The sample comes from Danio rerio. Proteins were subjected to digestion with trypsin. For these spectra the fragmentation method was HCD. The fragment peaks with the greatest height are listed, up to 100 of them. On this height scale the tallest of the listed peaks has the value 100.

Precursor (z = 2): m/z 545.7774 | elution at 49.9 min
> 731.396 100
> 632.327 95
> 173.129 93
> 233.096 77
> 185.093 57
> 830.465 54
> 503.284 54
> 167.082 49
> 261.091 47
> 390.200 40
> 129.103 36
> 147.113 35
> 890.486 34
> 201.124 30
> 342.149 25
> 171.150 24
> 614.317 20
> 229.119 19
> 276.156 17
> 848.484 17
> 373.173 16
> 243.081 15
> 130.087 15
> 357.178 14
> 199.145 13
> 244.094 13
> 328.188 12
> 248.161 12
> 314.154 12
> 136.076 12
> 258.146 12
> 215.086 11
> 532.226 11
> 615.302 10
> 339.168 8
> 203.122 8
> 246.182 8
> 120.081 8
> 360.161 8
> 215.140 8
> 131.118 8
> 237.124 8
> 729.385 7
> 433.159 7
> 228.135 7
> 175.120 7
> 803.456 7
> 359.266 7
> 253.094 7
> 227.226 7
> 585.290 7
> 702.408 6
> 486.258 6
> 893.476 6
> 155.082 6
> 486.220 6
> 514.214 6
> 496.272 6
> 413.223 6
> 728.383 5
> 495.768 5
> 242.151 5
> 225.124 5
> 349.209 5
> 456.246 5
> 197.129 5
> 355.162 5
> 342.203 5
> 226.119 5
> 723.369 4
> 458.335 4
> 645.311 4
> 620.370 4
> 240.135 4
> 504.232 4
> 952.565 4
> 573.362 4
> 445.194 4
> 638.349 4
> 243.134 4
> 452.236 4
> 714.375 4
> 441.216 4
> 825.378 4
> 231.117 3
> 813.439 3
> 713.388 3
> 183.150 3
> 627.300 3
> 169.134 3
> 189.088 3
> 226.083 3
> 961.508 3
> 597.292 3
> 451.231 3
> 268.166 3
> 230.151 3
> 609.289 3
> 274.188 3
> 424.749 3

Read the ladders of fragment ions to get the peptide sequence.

The precursor ion (m/z 545.7774, charge 2+) has a neutral mass of 1089.540 Da.

Reading from the C-terminal end, the y series starts at water plus a proton (19.018):
y1 147.113: +128.095 = K
y2 276.156: +129.043 = E
y3 390.200: +114.044 = N
y4 503.284: +113.084 = L/I
y5 632.327: +129.043 = E
y6 731.396: +99.069 = V
y7 830.465: +99.069 = V
y8 961.508: +131.043 = M
What remains between the final y ion and the whole peptide (MH+)? 129.04 = E

Series: b; read from: N-terminus; start: a proton (1.007):
b2 261.091: +260.084 = a gap that could be E + M
b3 360.161: +99.070 = V

Peptide matched to the spectrum: EMVVELNEK, computed mass 1089.538 Da. Note that the steps do not separate L from I.

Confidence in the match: 0.99
Matched peaks:
m/z 147.113: y1 +K
m/z 276.156: y2 +E
m/z 390.200: y3 +N
m/z 503.284: y4 +L
m/z 632.327: y5 +E
m/z 731.396: y6 +V
m/z 830.465: y7 +V
m/z 961.508: y8 +M
m/z 261.091: b2 +EM
m/z 360.161: b3 +V
m/z 129.103: y1-H2O
m/z 130.087: y1-NH3
m/z 258.146: y2-H2O
m/z 373.173: y3-NH3
m/z 486.258: y4-NH3
m/z 614.317: y5-H2O
m/z 615.302: y5-NH3
m/z 713.388: y6-H2O
m/z 714.375: y6-NH3
m/z 813.439: y7-NH3
m/z 243.081: b2-H2O
m/z 342.149: b3-H2O
m/z 441.216: b4-H2O
m/z 233.096: a2
m/z 171.150: int VV-CO
m/z 199.145: int VV
m/z 201.124: int VE-CO
m/z 203.122: int MV-CO
m/z 215.140: int EL-CO
m/z 225.124: int EL-H2O
m/z 226.083: int NE-H2O
m/z 228.135: int LN
m/z 229.119: int VE
m/z 231.117: int MV
m/z 243.134: int EL
m/z 244.094: int NE
m/z 328.188: int VVE
m/z 339.168: int ELN-H2O
m/z 342.203: int VEL
m/z 357.178: int ELN
m/z 456.246: int VELN
m/z 486.220: int ELNE